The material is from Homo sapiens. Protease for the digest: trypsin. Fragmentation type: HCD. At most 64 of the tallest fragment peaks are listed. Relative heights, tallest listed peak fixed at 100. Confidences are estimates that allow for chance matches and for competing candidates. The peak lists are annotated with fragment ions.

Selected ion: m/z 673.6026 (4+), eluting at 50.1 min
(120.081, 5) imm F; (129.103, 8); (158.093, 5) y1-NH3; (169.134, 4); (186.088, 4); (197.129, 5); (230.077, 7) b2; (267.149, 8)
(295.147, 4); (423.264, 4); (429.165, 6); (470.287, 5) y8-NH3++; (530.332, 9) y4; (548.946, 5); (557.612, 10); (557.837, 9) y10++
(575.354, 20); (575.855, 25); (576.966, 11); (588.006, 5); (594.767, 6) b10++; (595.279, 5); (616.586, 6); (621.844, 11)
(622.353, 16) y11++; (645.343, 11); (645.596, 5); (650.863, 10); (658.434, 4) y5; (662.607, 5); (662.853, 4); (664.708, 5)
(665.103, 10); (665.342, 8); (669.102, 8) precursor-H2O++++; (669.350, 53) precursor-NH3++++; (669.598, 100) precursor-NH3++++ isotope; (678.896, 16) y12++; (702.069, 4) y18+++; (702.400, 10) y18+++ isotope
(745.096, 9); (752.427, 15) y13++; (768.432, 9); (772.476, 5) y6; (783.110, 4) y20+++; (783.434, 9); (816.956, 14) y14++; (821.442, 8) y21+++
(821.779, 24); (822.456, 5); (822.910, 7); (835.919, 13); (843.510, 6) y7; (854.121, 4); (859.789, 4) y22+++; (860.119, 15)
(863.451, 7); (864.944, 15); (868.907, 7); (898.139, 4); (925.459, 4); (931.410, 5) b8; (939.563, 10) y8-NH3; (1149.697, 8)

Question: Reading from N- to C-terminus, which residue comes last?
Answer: Residue: arginine (R).

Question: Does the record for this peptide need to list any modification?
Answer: No, there is none to report.

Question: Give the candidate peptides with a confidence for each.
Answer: NDDDKLTEKEFIEGTLANKEILR, probability 99%

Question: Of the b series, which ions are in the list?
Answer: b2, b8 and b10.

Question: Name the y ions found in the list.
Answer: y4, y5, y6, y7, y10, y11, y12, y13, y14, y18, y20, y21 and y22.

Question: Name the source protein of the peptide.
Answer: Recoverin (RCVRN, P35243), residues 162 to 184.

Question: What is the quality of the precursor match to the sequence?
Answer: The theoretical value, m/z 673.6013, yields a relative error of +1.9 ppm.